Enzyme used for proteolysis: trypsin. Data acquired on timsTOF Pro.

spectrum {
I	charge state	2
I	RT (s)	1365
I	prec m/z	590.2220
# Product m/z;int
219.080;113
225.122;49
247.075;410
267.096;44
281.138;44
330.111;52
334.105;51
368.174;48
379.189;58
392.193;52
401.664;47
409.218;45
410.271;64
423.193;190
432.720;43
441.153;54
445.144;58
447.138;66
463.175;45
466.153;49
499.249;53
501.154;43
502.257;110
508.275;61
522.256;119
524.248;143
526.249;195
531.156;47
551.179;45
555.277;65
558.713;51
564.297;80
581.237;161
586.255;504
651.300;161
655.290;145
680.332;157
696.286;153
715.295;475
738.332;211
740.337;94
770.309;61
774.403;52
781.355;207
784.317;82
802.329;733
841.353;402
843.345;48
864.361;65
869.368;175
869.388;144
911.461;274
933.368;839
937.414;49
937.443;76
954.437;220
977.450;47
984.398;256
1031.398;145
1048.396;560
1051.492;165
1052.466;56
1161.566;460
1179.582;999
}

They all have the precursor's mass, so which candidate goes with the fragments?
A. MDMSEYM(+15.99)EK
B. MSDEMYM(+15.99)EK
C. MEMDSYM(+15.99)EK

A, sequence MDMSEYM(+15.99)EK. Match counts for b and y ions: 8 for A, 5 for B and 3 for C.

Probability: 99%
What each peak is: 219.080 a2, 247.075 b2, 334.105 int. DMS, 401.664 y6++, 423.193 y3, 447.138 b4-H2O, 522.256 y4-CH4SO, 586.255 y4, 651.300 y5-CH4SO, 715.295 y5, 738.332 y6-CH4SO, 784.317 y6-H2O, 802.329 y6, 869.368 y7-CH4SO, 933.368 y7, 984.398 y8-CH4SO, 1048.396 y8
Apparently also in the isolation window: KPIADMDAYR, charge 2, m/z 590.30; its peaks: 409.218 y3, 524.248 y4, 655.290 y5, 770.309 y6, 841.353 y7, 954.437 y8, 1051.492 y9